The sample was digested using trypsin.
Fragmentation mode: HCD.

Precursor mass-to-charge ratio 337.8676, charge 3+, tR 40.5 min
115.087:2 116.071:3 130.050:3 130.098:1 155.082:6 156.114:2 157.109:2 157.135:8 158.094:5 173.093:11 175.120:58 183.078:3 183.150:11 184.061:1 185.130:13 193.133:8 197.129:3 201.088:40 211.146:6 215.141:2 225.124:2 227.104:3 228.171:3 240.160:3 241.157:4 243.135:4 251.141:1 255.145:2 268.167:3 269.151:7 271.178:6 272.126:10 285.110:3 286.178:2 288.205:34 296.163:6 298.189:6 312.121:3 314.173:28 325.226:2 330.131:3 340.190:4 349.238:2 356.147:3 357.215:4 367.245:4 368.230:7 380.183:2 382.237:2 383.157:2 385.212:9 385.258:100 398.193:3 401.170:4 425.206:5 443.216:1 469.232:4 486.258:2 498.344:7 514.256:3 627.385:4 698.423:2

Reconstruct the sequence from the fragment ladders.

The precursor m/z of 337.8676 at charge 3+ translates to a neutral mass of 1010.581 Da.

The y-ion series, read from the C-terminus, with a start of 19.018 (water plus a proton):
y1 175.120: +156.102 = R
y2 288.205: +113.085 = L/I
y3 385.258: +97.053 = P
y4 498.344: +113.086 = L/I
y5 627.385: +129.041 = E
y6 698.423: +71.038 = A
What is left from the last y ion to MH+: 313.17 = an unassigned stretch

b ladder, starting at 1.007 for a proton, read from the N-terminus:
b2 201.088: +200.081 = a gap that fits A + E (order open)
b3 314.173: +113.085 = L/I
b4 385.212: +71.039 = A
b5 514.256: +129.044 = E

Result: <gap 200.081>LAELPLR, incomplete where a mass is shown. Each L may be isoleucine.

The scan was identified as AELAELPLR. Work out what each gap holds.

200.081 Da is AE, whose residues add up to 200.080.
The peptide's calculated mass is 1010.576 Da.

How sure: near certain, 99%
Fragment assignments: 175.120 y1, 288.205 y2, 385.258 y3, 193.133 y3++, 498.344 y4, 627.385 y5, 698.423 y6, 201.088 b2, 314.173 b3, 385.212 b4, 514.256 b5, 157.109 y1-H2O, 158.094 y1-NH3, 271.178 y2-NH3, 367.245 y3-H2O, 368.230 y3-NH3, 183.078 b2-H2O, 296.163 b3-H2O, 173.093 a2, 286.178 a3, 357.215 a4, 486.258 a5, 157.135 internal LA-CO, 183.150 internal LP-CO, 185.130 internal LA, 211.146 internal LP, 215.141 internal EL-CO, 225.124 internal EL-H2O, 243.135 internal EL, 340.190 internal ELP, 443.216 internal ELAE